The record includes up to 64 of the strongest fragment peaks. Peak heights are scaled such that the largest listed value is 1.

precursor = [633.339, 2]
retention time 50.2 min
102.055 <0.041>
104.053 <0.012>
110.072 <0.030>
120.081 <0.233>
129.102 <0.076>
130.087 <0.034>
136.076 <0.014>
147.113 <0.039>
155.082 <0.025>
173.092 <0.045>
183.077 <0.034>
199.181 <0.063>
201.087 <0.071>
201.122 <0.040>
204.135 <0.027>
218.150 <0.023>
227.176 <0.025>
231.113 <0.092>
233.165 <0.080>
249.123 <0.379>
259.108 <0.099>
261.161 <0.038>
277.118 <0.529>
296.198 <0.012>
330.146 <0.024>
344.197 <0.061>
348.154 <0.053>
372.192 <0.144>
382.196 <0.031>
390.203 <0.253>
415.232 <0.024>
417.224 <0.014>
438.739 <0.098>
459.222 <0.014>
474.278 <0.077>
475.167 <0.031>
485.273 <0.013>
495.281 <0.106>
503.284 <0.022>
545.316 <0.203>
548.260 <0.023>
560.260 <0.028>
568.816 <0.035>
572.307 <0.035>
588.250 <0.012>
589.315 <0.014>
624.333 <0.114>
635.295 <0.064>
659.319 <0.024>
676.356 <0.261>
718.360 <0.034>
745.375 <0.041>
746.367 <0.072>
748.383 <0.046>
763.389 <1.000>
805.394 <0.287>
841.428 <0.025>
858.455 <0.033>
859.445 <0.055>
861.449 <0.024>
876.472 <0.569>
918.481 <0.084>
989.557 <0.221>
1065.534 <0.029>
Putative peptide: EFLLSMANRGK 99%
Elemental formula: C55H92N16O16S | Theoretical neutral mass: 1264.6598 Da | Explained intensity: 80% | Bonds covered: 9 of 10 | Taxon: Homo sapiens | Precursor neutral mass: 1264.663 Da
Peak assignments:
* 102.055 = a1
* 104.053 = Imm-M
* 120.081 = Imm-F
* 129.102 = y1-H2O
* 130.087 = y1-NH3
* 147.113 = y1
* 199.181 = int. LL-CO
* 201.122 = int. LS
* 204.135 = y2
* 227.176 = int. LL
* 233.165 = int. FL-CO
* 249.123 = a2
* 259.108 = b2-H2O
* 261.161 = int. FL
* 277.118 = b2
* 372.192 = b3-H2O
* 382.196 = y7++
* 390.203 = b3
* 438.739 = y8++
* 474.278 = y4
* 485.273 = b4-H2O
* 495.281 = y9++
* 503.284 = b4
* 545.316 = y5
* 568.816 = y10++
* 572.307 = b5-H2O
* 624.333 = prec-H2O++
* 676.356 = y6
* 745.375 = y7-H2O
* 746.367 = y7-NH3
* 763.389 = y7
* 858.455 = y8-H2O
* 859.445 = y8-NH3
* 876.472 = y8
* 989.557 = y9

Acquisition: The sample derives from Homo sapiens. Sample conditions: strain: U2OS; treatment: untreated; time: 0 h; extract: His10-SUMO-2 conjugate purification (denaturing). Cleavage enzyme: trypsin. Precursors were fragmented using HCD.